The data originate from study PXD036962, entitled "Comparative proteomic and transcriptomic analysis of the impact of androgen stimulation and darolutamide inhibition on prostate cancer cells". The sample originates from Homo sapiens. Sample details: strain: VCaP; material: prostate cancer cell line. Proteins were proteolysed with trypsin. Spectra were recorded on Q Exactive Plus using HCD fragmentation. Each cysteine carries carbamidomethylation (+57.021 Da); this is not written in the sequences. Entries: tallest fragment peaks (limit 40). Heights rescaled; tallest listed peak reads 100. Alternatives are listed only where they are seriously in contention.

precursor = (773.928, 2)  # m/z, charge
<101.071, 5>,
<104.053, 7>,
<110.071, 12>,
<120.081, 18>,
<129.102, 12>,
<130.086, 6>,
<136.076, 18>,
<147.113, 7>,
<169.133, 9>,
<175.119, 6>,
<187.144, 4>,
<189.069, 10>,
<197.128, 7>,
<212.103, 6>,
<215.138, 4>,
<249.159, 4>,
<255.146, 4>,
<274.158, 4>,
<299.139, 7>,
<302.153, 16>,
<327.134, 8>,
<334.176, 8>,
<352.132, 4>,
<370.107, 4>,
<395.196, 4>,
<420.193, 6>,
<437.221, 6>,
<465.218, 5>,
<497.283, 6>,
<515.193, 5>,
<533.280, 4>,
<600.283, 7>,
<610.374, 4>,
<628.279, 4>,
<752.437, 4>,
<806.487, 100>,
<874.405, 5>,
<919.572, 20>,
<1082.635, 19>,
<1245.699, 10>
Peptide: MGIYYIPVLGPAPR 0.99
Calculated mass: 1545.8378 Da | Bond coverage: 7 of 13 | From protein: Nucleolar protein 10 (NOL10, Q9BSC4) | Protein positions: 336-349 | Stretches of unproven order: M1-G2, P7-L9, G10-P13
Matched peaks:
y1	175.119
y5	497.283
y8	806.487
y9	919.572
y10	1082.635
y11	1245.699
b2	189.069
b3	302.153
b4	465.218
b5	628.279
y2-NH3	255.146
a3	274.158
a4	437.221
a5	600.283
int(PV-CO)	169.133
int(PV)	197.128
int(YY-CO)	299.139
int(YY)	327.134
int(GIY)	334.176
M immonium	104.053
Y immonium	136.076